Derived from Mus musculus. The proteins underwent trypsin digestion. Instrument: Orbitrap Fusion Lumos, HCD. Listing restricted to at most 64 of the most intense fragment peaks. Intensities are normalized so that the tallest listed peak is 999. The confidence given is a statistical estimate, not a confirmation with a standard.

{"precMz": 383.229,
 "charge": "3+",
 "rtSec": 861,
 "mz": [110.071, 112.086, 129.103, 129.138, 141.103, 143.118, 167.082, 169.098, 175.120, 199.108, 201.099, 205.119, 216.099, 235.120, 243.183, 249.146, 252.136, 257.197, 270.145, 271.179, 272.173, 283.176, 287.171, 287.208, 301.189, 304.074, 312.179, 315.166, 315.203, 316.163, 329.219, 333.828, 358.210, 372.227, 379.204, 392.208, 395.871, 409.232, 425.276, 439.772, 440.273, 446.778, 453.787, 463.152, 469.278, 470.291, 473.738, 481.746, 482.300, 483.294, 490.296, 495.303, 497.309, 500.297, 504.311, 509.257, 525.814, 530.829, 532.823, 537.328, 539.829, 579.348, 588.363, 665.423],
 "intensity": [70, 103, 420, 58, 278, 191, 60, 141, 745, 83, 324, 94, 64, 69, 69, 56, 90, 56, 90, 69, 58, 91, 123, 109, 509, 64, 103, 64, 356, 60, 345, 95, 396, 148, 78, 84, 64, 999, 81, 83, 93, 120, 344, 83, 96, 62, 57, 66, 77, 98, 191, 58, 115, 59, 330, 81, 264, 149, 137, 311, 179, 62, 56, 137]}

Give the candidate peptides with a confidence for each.
- PATGGVKKPHR: 0.99

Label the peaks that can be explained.
175.120 [y(1) +R] | 312.179 [y(2) +H] | 409.232 [y(3) +P] | 205.119 [y(3)²⁺] | 537.328 [y(4) +K] | 665.423 [y(5) +K] | 439.772 [y(8)²⁺ +GGV] | 490.296 [y(9)²⁺ +T] | 525.814 [y(10)²⁺ +A] | 169.098 [b(2) +PA] | 270.145 [b(3) +T] | 392.208 [y(3)-NH3] | 252.136 [b(3)-H2O] | 141.103 [a(2)] | 216.099 [int TGG] | 315.166 [int TGGV] | 110.071 [H immonium] | 112.086 [R-NH3 immonium] | 440.273 [y(8)²⁺ M+1]